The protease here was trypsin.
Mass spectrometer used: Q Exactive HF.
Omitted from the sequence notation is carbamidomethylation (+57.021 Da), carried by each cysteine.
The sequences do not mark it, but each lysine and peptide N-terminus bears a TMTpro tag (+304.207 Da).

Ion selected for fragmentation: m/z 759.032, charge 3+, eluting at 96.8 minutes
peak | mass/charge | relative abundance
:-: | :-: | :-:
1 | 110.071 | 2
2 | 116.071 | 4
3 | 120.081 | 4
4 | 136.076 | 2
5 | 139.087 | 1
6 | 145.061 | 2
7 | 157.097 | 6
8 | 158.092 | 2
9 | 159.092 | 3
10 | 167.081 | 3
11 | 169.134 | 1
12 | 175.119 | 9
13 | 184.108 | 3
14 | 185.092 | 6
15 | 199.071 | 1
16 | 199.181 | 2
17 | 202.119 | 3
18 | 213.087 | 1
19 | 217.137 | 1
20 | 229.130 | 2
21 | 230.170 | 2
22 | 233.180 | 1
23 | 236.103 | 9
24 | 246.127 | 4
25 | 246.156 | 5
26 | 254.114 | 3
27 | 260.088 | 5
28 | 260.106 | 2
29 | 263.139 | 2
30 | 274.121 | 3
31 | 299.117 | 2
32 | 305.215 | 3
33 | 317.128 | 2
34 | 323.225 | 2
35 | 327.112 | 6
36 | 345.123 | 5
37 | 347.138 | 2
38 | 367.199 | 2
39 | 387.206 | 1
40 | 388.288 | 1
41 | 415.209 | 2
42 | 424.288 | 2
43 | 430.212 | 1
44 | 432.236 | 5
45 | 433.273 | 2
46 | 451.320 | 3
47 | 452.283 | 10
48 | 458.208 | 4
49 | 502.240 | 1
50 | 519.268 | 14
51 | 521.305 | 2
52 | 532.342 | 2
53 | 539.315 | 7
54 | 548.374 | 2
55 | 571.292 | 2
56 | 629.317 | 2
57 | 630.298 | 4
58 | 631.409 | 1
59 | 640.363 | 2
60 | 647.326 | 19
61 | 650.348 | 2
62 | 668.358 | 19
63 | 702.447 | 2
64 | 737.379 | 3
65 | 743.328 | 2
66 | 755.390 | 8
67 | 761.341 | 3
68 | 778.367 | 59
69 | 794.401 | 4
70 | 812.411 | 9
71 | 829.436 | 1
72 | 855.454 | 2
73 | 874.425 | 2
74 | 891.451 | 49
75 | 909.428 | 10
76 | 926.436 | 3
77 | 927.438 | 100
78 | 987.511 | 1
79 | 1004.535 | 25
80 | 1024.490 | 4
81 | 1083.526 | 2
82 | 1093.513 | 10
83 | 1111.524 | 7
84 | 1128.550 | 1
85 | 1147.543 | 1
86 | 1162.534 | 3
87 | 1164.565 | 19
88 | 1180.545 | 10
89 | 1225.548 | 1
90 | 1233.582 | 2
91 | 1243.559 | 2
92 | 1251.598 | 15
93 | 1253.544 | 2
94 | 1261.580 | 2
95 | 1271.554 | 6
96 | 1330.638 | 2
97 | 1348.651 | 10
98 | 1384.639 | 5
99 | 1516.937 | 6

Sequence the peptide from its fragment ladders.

Since the precursor at m/z 759.032 has charge 3+, its neutral mass is 2274.074 Da.

From a start of water plus a proton (19.018), the y ions read from the C-terminal end:
y1 175.119: +156.101 = R
y2 246.156: +71.037 = A
y3 432.236: +186.080 = W
y4 519.268: +87.032 = S
y5 647.326: +128.058 = Q
y6 778.367: +131.041 = M
y7 891.451: +113.084 = L/I
y8 1004.535: +113.084 = L/I
y9 1164.565: +160.030 = C(+57.02)
y10 1251.598: +87.033 = S
y11 1348.651: +97.053 = P
Delta mass, final y ion to intact peptide (MH+): 926.43 = a gap, left open

b series, reading in from the N-terminus, initial value a proton (1.007):
b1 452.283: +451.276 = F with the terminal +304.21
b2 539.315: +87.032 = S
b3 668.358: +129.043 = E
b4 755.390: +87.032 = S
b5 812.411: +57.021 = G
b6 927.438: +115.027 = D
b7 1024.490: +97.052 = P
b8 1111.524: +87.034 = S
b9 1271.554: +160.030 = C(+57.02)
b10 1384.639: +113.085 = L/I

The spectrum is assigned to FSESGDPSCLIMQSWAR, calculated mass 2274.073 Da. The ladders do not distinguish L from I.

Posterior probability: 0.99
Explained peaks: 120.081 [imm. F] | 145.061 [internal SG] | 157.097 [internal PS-28] | 158.092 [y1-17] | 159.092 [imm. W] | 167.081 [internal PS-18] | 175.119 [y1] | 185.092 [internal PS] | 213.087 [internal DP] | 229.130 [y2-17] | 246.127 [internal CL-28] | 246.156 [y2] | 260.088 [internal SGD] | 260.106 [internal MQ] | 274.121 [internal CL] | 305.215 [intact tag] | 327.112 [internal PSC-18] | 345.123 [internal PSC] | 347.138 [internal MQS] | 387.206 [internal CLI] | 415.209 [y3-17] | 424.288 [a1] | 432.236 [y3] | 452.283 [b1] | 458.208 [internal PSCL] | 502.240 [y4-17] | 519.268 [y4] | 521.305 [b2-18] | 539.315 [b2] | 571.292 [internal PSCLI] | 629.317 [y5-18] | 630.298 [y5-17] | 640.363 [a3] | 647.326 [y5] | 650.348 [b3-18] | 668.358 [b3] | 737.379 [b4-18] | 755.390 [b4] | 761.341 [y6-17] | 778.367 [y6] | 794.401 [b5-18] | 812.411 [b5] | 874.425 [y7-17] | 891.451 [y7] | 909.428 [b6-18] | 927.438 [b6] | 987.511 [y8-17] | 1004.535 [y8] | 1024.490 [b7] | 1083.526 [a8] | 1093.513 [b8-18] | 1111.524 [b8] | 1147.543 [y9-17] | 1164.565 [y9] | 1233.582 [y10-18] | 1243.559 [a9] | 1251.598 [y10] | 1253.544 [b9-18] | 1271.554 [b9] | 1330.638 [y11-18] | 1348.651 [y11] | 1384.639 [b10]